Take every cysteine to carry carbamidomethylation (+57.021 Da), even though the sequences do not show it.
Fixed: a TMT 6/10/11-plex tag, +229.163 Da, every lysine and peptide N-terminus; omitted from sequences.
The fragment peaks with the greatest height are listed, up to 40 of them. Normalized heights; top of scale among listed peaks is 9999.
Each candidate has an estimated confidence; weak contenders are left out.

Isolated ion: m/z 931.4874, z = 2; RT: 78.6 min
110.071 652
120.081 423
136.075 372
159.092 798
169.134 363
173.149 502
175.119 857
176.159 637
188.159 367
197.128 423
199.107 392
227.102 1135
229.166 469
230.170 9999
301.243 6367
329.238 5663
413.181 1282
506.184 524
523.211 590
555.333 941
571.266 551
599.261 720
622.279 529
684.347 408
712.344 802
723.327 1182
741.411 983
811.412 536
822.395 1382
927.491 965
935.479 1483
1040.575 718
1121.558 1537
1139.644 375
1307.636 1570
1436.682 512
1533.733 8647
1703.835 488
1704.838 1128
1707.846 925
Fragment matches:
immonium W	159.09
y1	175.12
internal-PE-CO	199.11
internal-PE	227.10
tag ion	230.17
a1	301.24
b1	329.24
internal-PEW	413.18
y4-NH3	506.18
y4	523.21
b3	555.33
internal-PEWW	599.26
y5	622.28
internal-PEWWL	712.34
y6	723.33
b4	741.41
internal-PEWWLV	811.41
y7	822.40
b5	927.49
y8	935.48
b6	1040.58
y9	1121.56
b7	1139.64
y10	1307.64
y11	1436.68
y12	1533.73
Top candidate: VPEWWLVTVGCMR (confidence 0.99)
PTMs: only the fixed ones
Intensity explained: 87%
Bond coverage: 10 of 12
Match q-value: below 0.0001
Protein: Acyl-coenzyme A synthetase ACSM1, mitochondrial (Acsm1, Q91VA0)
Protein's organism: Mus musculus
Precursor neutral mass: 1860.960 Da

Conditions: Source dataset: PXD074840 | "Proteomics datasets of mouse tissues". The sample was sourced from Mus musculus. Cleaved with trypsin. Fragmentation by HCD; spectra measured on Orbitrap Exploris 240.